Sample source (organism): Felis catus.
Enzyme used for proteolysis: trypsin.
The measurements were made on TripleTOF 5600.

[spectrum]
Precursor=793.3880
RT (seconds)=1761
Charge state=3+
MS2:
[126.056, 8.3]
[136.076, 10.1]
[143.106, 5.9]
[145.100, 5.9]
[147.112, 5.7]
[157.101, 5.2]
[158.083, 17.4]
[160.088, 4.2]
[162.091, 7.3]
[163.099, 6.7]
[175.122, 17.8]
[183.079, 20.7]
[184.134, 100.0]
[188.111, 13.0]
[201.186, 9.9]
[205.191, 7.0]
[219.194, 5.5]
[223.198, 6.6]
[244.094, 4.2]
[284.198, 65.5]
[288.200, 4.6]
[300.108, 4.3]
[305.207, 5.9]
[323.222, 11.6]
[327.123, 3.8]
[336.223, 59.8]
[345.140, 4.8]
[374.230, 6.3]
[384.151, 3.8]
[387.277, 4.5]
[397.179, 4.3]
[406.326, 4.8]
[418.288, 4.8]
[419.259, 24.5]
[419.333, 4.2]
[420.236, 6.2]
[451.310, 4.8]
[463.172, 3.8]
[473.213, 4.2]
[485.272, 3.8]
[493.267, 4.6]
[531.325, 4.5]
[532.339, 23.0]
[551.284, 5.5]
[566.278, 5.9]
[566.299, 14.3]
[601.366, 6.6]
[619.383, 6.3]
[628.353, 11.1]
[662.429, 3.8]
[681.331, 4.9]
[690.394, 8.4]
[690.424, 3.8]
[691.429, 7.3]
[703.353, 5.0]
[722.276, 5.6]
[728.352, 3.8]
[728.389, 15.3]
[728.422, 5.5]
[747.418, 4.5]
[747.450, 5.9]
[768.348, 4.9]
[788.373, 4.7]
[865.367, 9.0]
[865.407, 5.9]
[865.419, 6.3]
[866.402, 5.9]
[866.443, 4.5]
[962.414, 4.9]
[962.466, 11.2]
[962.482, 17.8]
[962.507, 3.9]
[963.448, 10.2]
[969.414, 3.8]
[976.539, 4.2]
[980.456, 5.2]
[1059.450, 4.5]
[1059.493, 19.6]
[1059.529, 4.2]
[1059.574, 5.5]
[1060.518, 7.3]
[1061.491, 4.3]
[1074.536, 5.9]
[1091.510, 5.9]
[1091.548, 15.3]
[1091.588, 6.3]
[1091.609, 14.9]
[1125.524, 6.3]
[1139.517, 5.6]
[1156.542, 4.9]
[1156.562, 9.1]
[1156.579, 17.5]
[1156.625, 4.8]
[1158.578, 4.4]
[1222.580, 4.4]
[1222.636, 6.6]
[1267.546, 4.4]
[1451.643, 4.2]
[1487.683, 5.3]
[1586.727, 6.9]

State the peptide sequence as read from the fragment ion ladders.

The precursor appears at m/z 793.3880 with charge 3+; its neutral mass is 2377.142 Da.

y series, read from the C-terminus, beginning at water plus a proton (19.018):
y1 175.122: +156.104 = R
y(n) 566.299: +391.177 = a stretch of undetermined residues
y(n) 681.331: +115.032 = D
y(n) 768.348: +87.017 = S
y(n) 865.407: +97.059 = P
y(n) 962.466: +97.059 = P
y(n) 1156.562: +194.096 = maybe G + H, or P + P; order not shown
From: last y ion; to: whole peptide (MH+); difference: 1221.59 = a stretch of undetermined residues

Beginning at a proton (1.007), read the b ions from the N-terminus:
b1 419.259: +418.252 = N with the terminal +304.21
b2 532.339: +113.080 = L/I
b3 619.383: +87.044 = S
b(n) 976.539: +357.156 = a stretch of undetermined residues
b(n) 1091.548: +115.009 = D
b(n) 1222.580: +131.032 = M

Combined: (itraq8)-NLS[gap 357.156]DM[gap 194.096]PPSD[gap 391.177]R. These steps give only the mass of each gap. Leu and Ile weigh the same, so both are written L.

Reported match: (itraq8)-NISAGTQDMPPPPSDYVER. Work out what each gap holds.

The gap of 357.156 is AGTQ, calculated 357.165.
The gap of 194.096 is PP, calculated 194.106.
The gap of 391.177 is YVE, calculated 391.174.
Total: 2377.153 Da calculated, 2377.142 Da from the precursor.

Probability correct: 99%
Marked peaks: {"175.12": "y(1) +R", "566.30": "y(4) +YVE", "681.33": "y(5) +D", "768.35": "y(6) +S", "865.41": "y(7) +P", "962.47": "y(8) +P", "1059.49": "y(9) +P", "1156.56": "y(10) +P", "980.46": "y(18)++", "419.26": "b(1) +(itraq8)-N", "532.34": "b(2) +I", "619.38": "b(3) +S", "747.42": "b(5) +AG", "976.54": "b(7) +TQ", "1091.55": "b(8) +D", "1222.58": "b(9) +M", "473.21": "y(8)-NH3++", "1139.52": "y(10)-NH3", "601.37": "b(3)-H2O", "1074.54": "b(8)-NH3", "345.14": "internal TQD", "136.08": "imm. Y"}